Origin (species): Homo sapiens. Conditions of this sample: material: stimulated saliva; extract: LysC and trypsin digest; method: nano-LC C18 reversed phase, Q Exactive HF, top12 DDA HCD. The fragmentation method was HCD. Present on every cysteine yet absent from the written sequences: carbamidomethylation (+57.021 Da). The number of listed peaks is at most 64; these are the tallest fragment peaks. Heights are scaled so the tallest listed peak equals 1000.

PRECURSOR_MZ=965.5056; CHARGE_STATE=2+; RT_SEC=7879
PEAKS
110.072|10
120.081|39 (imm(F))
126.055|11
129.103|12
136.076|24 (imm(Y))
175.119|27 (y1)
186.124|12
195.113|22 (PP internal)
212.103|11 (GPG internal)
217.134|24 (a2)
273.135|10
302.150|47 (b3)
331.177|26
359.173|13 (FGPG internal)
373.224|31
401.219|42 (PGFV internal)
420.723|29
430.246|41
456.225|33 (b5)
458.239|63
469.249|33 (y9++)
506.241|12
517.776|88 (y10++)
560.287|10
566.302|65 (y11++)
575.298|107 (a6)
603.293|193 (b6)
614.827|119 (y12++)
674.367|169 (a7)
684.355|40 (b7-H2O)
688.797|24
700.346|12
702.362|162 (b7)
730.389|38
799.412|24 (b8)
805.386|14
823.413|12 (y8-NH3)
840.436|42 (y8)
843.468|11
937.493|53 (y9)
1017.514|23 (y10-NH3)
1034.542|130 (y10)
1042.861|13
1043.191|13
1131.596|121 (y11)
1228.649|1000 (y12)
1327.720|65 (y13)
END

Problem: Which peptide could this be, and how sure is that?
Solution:
#1 PFGPGFVPPPPPPPYGPGR (confidence 99%)

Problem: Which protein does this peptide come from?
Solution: Submaxillary gland androgen-regulated protein 3B (SMR3B, P02814), residues 40 to 58.

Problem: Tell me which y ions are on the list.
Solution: y1, y8, y9, y10, y11, y12 and y13.

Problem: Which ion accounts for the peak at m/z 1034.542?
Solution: The ion y10 gives the peak at m/z 1034.542; it corresponds to the last 10 residues (PPPPPYGPGR), charge 1+.

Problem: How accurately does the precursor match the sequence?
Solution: Error +1.5 ppm vs. calculated m/z 965.5041.